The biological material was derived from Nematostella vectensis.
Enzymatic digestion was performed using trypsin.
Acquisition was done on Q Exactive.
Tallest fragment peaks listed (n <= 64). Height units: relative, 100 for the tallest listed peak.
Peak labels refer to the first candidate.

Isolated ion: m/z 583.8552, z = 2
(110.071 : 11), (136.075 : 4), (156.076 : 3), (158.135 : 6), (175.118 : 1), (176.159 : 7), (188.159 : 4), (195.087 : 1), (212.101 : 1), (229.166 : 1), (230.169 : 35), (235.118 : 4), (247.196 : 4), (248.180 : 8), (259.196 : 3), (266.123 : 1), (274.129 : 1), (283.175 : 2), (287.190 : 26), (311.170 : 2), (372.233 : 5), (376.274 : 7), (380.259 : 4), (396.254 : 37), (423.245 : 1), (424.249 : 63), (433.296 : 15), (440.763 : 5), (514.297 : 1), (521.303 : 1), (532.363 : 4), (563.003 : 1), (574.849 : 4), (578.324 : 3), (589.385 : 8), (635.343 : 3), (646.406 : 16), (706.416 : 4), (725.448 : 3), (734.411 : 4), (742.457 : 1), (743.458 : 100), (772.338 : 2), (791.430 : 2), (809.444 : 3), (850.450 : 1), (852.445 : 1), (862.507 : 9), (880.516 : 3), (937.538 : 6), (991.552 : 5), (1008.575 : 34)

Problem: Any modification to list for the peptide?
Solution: Yes. What should be reported: a TMT 6/10/11-plex tag on the N-terminus and a TMT 6/10/11-plex tag on K8.

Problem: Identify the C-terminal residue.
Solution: That is lysine (K).

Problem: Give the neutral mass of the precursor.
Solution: Using (m/z − 1.00728) × 2, the mass is 1165.696 Da.

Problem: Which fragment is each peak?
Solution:
m/z 743.458: y6
m/z 424.249: b2
m/z 396.254: a2
m/z 230.169: tag ion
m/z 287.190: b1
m/z 646.406: y5
m/z 433.296: y2
m/z 110.071: imm. H
m/z 589.385: y4
m/z 376.274: y1
m/z 372.233: y6++
m/z 440.763: y7++
m/z 734.411: b6
m/z 235.118: int(HP)
m/z 532.363: y3
m/z 706.416: a6
m/z 574.849: precursor-H2O++
m/z 259.196: a1
m/z 635.343: b5
m/z 880.516: y7
m/z 578.324: b4
m/z 791.430: b7
m/z 311.170: int(PGGV)
m/z 521.303: b3
m/z 212.101: int(PGG)

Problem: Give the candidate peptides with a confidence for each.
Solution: [TMT6plex]-GHPGGVGK[TMT6plex]
Assignment confidence: secure, 99%